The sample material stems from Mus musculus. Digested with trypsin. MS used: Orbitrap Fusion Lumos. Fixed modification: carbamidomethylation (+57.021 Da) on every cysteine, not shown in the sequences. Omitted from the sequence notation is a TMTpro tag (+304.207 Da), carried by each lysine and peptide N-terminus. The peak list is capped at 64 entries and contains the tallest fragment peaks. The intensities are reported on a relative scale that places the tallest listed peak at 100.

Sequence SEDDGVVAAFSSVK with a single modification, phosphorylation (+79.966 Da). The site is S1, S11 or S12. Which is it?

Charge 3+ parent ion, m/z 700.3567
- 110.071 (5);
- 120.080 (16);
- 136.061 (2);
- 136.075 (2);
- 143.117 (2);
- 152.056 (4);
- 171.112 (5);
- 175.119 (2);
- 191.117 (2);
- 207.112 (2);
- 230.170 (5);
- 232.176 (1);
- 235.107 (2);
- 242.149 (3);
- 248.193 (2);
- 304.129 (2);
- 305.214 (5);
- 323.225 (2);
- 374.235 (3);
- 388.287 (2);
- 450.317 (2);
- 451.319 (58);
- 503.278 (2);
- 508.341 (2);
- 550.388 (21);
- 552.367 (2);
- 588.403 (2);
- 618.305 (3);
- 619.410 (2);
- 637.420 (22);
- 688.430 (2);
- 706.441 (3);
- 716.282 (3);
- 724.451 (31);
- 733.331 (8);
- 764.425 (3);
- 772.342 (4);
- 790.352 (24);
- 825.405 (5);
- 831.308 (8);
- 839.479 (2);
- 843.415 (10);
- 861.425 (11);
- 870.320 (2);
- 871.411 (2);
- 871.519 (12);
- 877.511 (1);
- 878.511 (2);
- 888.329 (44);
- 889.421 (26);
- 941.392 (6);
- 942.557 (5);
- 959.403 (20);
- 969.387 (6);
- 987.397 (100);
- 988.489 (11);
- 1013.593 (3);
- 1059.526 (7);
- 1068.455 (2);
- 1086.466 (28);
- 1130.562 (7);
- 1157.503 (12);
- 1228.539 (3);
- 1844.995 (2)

The assignment to S1 agrees with y4 at 724.451, b5 at 888.329 and b6 at 987.397, while the assignment to S11 does not. S1 accounts for y4 at 724.451, b5 at 888.329 and b6 at 987.397, which S12 cannot do. The modification resides on S1; written in full, S[Phospho]EDDGVVAAFSSVK.

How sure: 99%
Marked peaks: 120.080 immonium F, 143.117 int. VA-CO, 171.112 int. VA, 207.112 int. FS-CO, 235.107 int. FS, 242.149 int. VAA, 305.214 cleaved tag, 451.319 y1, 503.278 b2-H3PO4, 550.388 y2, 618.305 b3-H3PO4, 619.410 y3-H2O, 637.420 y3, 706.441 y4-H2O, 716.282 b3, 724.451 y4, 733.331 b4-H3PO4, 790.352 b5-H3PO4, 831.308 b4, 870.320 b5-H2O, 871.519 y5, 888.329 b5, 889.421 b6-H3PO4, 942.557 y6, 959.403 a6, 969.387 b6-H2O, 987.397 b6, 988.489 b7-H3PO4, 1013.593 y7, 1059.526 b8-H3PO4, 1068.455 b7-H2O, 1086.466 b7, 1130.562 b9-H3PO4, 1157.503 b8, 1228.539 b9